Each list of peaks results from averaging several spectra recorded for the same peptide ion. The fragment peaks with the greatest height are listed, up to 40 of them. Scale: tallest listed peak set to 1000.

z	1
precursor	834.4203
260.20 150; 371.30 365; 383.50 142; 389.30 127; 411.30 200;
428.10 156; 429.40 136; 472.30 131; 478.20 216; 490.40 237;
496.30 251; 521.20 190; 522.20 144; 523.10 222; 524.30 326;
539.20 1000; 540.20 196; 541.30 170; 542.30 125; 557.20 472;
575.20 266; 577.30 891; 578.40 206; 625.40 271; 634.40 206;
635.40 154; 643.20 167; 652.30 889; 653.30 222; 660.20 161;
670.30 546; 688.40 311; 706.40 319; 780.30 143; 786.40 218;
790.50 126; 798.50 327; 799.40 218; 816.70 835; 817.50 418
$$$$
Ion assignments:
| m/z | ion |
|---|---|
| 260.20 | y2 |
| 389.30 | y3 |
| 428.10 | b5-H2O |
| 472.30 | y4-H2O |
| 490.40 | y4 |
| 557.20 | b6-H2O |
| 575.20 | b6 |
| 577.30 | y5 |
| 578.40 | y5+i |
| 670.30 | b7-H2O |
| 688.40 | b7 |
| 706.40 | y6 |
Best candidate: GAESTELK
How sure: 0.99
Molecular formula: C34H59N9O15 | Share of listed intensity explained: 32% | Backbone bonds with an ion: 6 of 7 | Protein's organism: Escherichia coli | Order not fixed by the main ion series: G1-A2

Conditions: The biological material was derived from Escherichia coli. MS/MS fragmentation: CID. MS2 resolution: low (0.5 m/z tolerance).